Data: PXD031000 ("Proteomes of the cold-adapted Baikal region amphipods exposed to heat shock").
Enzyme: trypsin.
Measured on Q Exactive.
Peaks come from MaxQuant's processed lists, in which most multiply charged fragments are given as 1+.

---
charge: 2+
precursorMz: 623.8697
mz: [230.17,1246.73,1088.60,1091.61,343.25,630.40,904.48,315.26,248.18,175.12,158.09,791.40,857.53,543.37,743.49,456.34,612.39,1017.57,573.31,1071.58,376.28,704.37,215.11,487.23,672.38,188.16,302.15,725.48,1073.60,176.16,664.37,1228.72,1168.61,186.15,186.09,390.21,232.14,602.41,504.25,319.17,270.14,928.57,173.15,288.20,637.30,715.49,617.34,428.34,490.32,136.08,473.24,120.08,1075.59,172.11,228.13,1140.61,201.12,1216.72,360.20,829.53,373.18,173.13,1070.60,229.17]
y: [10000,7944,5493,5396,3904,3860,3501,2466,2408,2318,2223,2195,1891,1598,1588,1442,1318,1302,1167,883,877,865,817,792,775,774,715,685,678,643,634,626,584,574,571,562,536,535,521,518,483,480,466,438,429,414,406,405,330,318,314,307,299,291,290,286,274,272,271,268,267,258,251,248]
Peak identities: y1+ 175.12 | y2+ 232.14 | y3+ 319.17 | y4+ 390.21 | y5+ 504.25 | y6+ 617.34 | y7+ 704.37 | y8+ 791.40 | y9+ 904.48 | b1+ 343.25 | b2+ 456.34 | b3+ 543.37 | b4+ 630.40 | b5+ 743.49 | b6+ 857.53 | b7+ 928.57 | y1-NH3+ 158.09 | y2-NH3+ 215.11 | y3-NH3+ 302.15 | y4-NH3+ 373.18 | y5-NH3+ 487.23 | b4-H2O+ 612.39 | b5-H2O+ 725.48 | a1+ 315.26 | a2+ 428.34 | a4+ 602.41 | a5+ 715.49 | a6+ 829.53 | prec+ 1246.73 | internal LS-CO 173.13 | internal NA 186.09 | internal LS 201.12 | internal IN 228.13 | tag ion 230.17
Likeliest peptide: [TMT6plex]-LLSSINASGR
Assignment confidence: very high, 99%
Alternative assignments: none in contention
PTMs: a TMT 6/10/11-plex tag on the N-terminus
Calculated mass: 1245.7244 Da
Error: +0.4 ppm
Intensity explained: 67%
Bond coverage: 9 of 9
Observed mass: 1245.725 Da
Residues whose order the peaks leave open: none